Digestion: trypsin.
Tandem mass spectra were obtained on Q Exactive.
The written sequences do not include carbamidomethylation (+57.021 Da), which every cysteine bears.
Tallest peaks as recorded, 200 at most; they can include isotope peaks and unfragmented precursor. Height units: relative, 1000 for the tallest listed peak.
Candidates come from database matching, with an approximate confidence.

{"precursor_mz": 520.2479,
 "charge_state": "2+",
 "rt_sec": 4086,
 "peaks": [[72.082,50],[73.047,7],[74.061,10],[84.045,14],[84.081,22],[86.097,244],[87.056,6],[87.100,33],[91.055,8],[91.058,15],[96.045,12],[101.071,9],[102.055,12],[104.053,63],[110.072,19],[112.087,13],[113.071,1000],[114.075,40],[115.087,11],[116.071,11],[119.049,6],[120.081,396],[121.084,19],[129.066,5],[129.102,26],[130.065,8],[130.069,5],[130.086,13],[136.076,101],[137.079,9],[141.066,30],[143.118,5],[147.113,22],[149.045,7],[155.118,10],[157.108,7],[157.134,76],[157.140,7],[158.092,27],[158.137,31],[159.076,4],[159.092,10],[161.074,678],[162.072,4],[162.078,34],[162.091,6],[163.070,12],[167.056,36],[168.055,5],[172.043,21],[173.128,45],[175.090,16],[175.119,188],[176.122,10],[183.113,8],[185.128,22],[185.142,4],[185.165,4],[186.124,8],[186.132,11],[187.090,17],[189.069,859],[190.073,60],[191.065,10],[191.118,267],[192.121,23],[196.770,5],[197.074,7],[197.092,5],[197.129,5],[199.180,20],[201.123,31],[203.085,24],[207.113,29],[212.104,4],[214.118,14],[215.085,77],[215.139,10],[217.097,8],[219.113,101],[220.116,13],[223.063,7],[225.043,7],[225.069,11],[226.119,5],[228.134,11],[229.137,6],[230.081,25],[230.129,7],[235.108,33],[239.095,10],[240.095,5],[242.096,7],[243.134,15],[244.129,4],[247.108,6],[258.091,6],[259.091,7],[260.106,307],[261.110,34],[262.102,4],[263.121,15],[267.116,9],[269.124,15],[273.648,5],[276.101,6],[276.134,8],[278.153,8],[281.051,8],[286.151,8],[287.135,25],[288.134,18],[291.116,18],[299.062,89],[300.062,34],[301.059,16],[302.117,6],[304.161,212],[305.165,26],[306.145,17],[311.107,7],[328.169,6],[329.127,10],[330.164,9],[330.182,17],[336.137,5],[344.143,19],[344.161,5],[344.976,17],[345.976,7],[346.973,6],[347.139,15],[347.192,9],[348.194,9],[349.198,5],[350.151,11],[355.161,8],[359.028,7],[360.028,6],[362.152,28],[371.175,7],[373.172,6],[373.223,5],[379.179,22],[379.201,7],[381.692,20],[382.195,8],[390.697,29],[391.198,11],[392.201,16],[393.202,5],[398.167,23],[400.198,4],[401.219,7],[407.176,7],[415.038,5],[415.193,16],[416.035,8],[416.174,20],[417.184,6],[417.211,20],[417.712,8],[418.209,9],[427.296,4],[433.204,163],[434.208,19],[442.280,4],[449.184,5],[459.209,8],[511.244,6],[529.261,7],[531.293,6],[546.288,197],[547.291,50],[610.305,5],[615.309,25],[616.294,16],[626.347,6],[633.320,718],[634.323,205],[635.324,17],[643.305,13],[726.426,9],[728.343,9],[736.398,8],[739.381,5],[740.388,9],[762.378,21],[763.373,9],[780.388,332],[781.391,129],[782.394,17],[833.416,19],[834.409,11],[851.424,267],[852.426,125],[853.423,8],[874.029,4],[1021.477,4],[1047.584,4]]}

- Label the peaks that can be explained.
  y1 +R at 175.119, y2 +E at 304.161, y3 +E at 433.204, y4 +L at 546.288, y4^2 at 273.648, y5 +S at 633.320, y6 +F at 780.388, y6^2 at 390.697, y7 +A at 851.424, b2 +GM at 189.069, b3 +A at 260.106, b4 +F at 407.176, y1-18 at 157.108, y1-17 at 158.092, y2-18 at 286.151, y2-17 at 287.135, y3-18 at 415.193, y3-17 at 416.174, y4-17 at 529.261, y5-18 at 615.309, y5-17 at 616.294, y6-18 at 762.378, y6-18^2 at 381.692, y7-18 at 833.416, y7-18^2 at 417.211, b3-18 at 242.096, a2 at 161.074, a4 at 379.179, parent-18^2 at 511.244, int. SL-28 at 173.128, int. MA-28 at 175.090, int. SL-18 at 183.113, int. AF-28 at 191.118, int. SL at 201.123, int. MA at 203.085, int. FS-28 at 207.113, int. LE-28 at 215.139, int. FS-18 at 217.097, int. AF at 219.113, int. FS at 235.108, int. LE at 243.134, int. EE at 259.091, int. AFS-18 at 288.134, int. AFS at 306.145, int. SLE at 330.164, int. FSL-18 at 330.182, int. FSL at 348.194, int. MAF at 350.151, int. SLEE at 459.209, imm E-18 at 84.045, imm L/I at 86.097, imm E at 102.055, imm M at 104.053, imm R-17 at 112.087, imm F at 120.081, imm L/I 13C at 87.100, imm F 13C at 121.084, a2 13C at 162.078, y1 13C at 176.122, b2 13C at 190.073, int. AF-28 13C at 192.121, int. AF 13C at 220.116, b3 13C at 261.110, y2 13C at 305.165, y6-18^2 13C at 382.195, y6^2 13C at 391.198, y7-18^2 13C at 417.712, y3 13C at 434.208, y4 13C at 547.291, y5 13C at 634.323, y5 13C2 at 635.324, y6 13C at 781.391, y6 13C2 at 782.394, y7 13C at 852.426, y7 13C2 at 853.423

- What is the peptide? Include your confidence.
  GMAFSLEER 99%

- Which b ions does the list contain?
  b2, b3 and b4.

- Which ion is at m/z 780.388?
  That's y6 at m/z 780.388, in other words the last 6 residues (FSLEER), charge 1+.